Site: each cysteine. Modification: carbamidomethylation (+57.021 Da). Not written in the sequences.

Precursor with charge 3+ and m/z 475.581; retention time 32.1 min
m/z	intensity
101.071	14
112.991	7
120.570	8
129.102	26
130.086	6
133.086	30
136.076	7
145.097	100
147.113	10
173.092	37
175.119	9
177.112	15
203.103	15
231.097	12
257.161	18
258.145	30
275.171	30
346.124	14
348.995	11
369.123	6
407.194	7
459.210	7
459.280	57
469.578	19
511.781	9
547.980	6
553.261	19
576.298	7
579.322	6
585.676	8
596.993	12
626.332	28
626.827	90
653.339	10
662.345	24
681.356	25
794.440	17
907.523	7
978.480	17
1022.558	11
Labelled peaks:
* 147.113 = y1
* 275.171 = y2
* 553.261 = y4
* 681.356 = y5
* 794.440 = y6
* 907.523 = y7
* 1022.558 = y8
* 511.781 = y8^2
* 576.298 = y9^2
* 626.827 = y10^2
* 662.345 = y11^2
* 173.092 = b2
* 129.102 = y1-18
* 130.086 = y1-17
* 257.161 = y2-18
* 258.145 = y2-17
* 653.339 = y11-18^2
* 145.097 = a2
* 469.578 = precursor-18^3
* 203.103 = internal TE-28
* 231.097 = internal TE
* 346.124 = internal TEN[Deamidated]
* 407.194 = internal KYD
* 459.210 = internal TEN[Deamidated]L
* 101.071 = immonium Q
* 136.076 = immonium Y
Candidate: TATEN[Deamidated]LIKYDQK (99%)
Monoisotopic mass: 1423.7195 Da | Backbone bonds with an ion: 10 of 11 | From protein: Chromosome condensation protein dpy-27 (dpy-27, P48996) | Location: 468-479 | Precursor neutral mass: 1423.721 Da

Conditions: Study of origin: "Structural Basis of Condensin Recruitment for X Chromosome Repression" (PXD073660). Sample from Caenorhabditis elegans. The sample: treatment: BS3 cross-linking; dose: 0.5 mM BS3; extract: in-gel trypsin digest of cross-linked bands. Proteolysis: trypsin. Acquired on Orbitrap Ascend.